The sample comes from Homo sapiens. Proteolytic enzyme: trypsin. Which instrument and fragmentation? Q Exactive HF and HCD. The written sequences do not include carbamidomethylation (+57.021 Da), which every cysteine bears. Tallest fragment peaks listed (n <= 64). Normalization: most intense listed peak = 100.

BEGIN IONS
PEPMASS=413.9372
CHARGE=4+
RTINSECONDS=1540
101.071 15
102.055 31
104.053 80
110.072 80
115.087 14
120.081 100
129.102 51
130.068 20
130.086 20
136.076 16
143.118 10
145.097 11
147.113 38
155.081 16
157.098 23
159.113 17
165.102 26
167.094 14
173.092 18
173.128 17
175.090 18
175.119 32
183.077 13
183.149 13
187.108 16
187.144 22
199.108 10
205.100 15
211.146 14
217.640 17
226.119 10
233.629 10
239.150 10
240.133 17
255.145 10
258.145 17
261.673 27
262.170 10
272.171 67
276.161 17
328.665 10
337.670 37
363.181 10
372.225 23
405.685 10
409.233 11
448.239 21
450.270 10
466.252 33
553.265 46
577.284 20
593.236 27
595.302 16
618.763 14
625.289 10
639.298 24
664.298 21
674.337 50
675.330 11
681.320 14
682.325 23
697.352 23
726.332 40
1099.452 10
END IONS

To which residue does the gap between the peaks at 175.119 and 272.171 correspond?
The distance between the peaks is 97.052, which fits the residue mass of proline (P), 97.053.

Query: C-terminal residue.
R, arginine.

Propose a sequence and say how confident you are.
MATLHCQESEGHPR
Conf.: 99%
Next best: nothing close

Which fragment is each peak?
101.07 -> Q immonium, 102.06 -> E immonium, 104.05 -> M immonium, 110.07 -> H immonium, 175.09 -> a2, 175.12 -> y1, 233.63 -> y4^2, 255.15 -> y2-NH3, 272.17 -> y2, 409.23 -> y3, 448.24 -> y4-H2O, 466.25 -> y4, 577.28 -> y5-H2O, 618.76 -> y10^2, 682.33 -> y6, 1099.45 -> y9

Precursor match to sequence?
Since the calculated m/z is 413.9372, the error works out to +0.1 ppm.

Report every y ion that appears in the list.
y1, y2, y3, y4, y6, y9 and y10.

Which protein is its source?
Junctional adhesion molecule C (JAM3, Q9BX67), residues 155 to 168.